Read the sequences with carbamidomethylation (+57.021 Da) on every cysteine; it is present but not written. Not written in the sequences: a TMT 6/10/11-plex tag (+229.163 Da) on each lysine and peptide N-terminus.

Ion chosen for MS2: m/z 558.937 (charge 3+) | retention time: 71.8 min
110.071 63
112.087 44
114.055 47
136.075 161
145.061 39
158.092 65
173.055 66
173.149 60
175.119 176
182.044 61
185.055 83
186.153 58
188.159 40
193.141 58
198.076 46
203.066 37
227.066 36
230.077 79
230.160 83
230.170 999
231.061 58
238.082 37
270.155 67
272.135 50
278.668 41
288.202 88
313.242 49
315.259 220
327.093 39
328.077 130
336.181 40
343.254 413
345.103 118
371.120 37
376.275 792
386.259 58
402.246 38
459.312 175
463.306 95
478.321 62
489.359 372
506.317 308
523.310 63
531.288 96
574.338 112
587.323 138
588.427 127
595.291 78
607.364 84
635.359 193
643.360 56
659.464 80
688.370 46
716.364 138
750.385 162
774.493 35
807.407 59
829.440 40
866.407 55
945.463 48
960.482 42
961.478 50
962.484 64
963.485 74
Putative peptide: IYEDGDDDM(+15.99)K
How sure: almost certain, 99%
Backbone bonds with an ion: 7 of 9
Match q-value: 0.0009
Source protein: Calcyclin-binding protein (CACYBP, Q9HB71)
Residues: 198-207
Neutral mass: 1673.789 Da
Stretches of unproven order: none
Peak identities:
110.071 63 n/a
112.087 44 n/a
114.055 47 n/a
136.075 161 imm. Y
145.061 39 n/a
158.092 65 n/a
173.055 66 n/a
173.149 60 n/a
175.119 176 n/a
182.044 61 n/a
185.055 83 n/a
186.153 58 n/a
188.159 40 n/a
193.141 58 n/a
198.076 46 n/a
203.066 37 n/a
227.066 36 n/a
230.077 79 n/a
230.160 83 n/a
230.170 999 cleaved tag
231.061 58 n/a
238.082 37 n/a
270.155 67 n/a
272.135 50 n/a
278.668 41 n/a
288.202 88 n/a
313.242 49 n/a
315.259 220 a1
327.093 39 n/a
328.077 130 n/a
336.181 40 n/a
343.254 413 b1
345.103 118 n/a
371.120 37 n/a
376.275 792 y1
386.259 58 n/a
402.246 38 n/a
459.312 175 y2-64
463.306 95 n/a
478.321 62 a2
489.359 372 n/a
506.317 308 b2
523.310 63 y2
531.288 96 n/a
574.338 112 y3-64
587.323 138 n/a
588.427 127 n/a
595.291 78 n/a
607.364 84 a3
635.359 193 b3
643.360 56 n/a
659.464 80 n/a
688.370 46 n/a
716.364 138 n/a
750.385 162 b4
774.493 35 n/a
807.407 59 b5
829.440 40 n/a
866.407 55 n/a
945.463 48 n/a
960.482 42 n/a
961.478 50 n/a
962.484 64 n/a
963.485 74 n/a

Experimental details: The material is from Homo sapiens. Experimental condition: strain: KKU-055; material: biliary tract cancer cells; extract: whole proteome. Protease: trypsin. The mass spectrometer was Q Exactive.